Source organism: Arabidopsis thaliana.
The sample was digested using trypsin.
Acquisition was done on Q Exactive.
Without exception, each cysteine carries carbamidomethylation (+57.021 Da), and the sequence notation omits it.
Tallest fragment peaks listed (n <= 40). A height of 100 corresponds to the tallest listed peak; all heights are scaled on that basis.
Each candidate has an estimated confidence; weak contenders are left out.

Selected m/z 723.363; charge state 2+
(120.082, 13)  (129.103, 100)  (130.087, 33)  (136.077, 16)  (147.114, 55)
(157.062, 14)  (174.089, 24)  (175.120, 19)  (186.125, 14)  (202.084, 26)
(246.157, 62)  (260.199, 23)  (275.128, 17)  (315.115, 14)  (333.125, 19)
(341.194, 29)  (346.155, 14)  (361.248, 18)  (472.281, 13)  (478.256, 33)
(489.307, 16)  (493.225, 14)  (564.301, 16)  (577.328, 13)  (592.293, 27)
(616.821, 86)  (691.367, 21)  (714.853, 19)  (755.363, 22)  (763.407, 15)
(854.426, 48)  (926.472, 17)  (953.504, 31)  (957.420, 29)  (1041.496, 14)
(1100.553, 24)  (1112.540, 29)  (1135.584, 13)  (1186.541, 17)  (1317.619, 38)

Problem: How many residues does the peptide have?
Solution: It contains 12 residues.

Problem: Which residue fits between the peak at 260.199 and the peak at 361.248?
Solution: The residue matching the gap of 101.049 is threonine (T), residue mass 101.048.

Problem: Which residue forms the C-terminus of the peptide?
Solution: K (lysine).

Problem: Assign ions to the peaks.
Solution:
y1+ 147.114
y2+ 260.199
y3+ 361.248
y4+ 489.307
y6+ 691.367
y7+ 854.426
y8+ 953.504
y9+ 1100.553
y11+ 1317.619
b2+ 186.125
b3+ 346.155
b4+ 493.225
b5+ 592.293
b6+ 755.363
b8+ 957.420
b10+ 1186.541
y1-H2O+ 129.103
y1-NH3+ 130.087
y4-NH3+ 472.281
a5+ 564.301
precursor-NH3++ 714.853
immonium F 120.082
immonium Y 136.077

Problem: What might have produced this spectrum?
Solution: KGCFVYSDQTLK
Match confidence: firm

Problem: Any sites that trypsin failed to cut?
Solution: 1; cleavage was missed after K1.

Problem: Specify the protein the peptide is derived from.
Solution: Proline-tRNA ligase (DUF1680) (At5g12960, Q84W43), residues 786 to 797 (other genes whose proteins hold it: 8).

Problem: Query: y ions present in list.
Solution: y1, y2, y3, y4, y6, y7, y8, y9 and y11.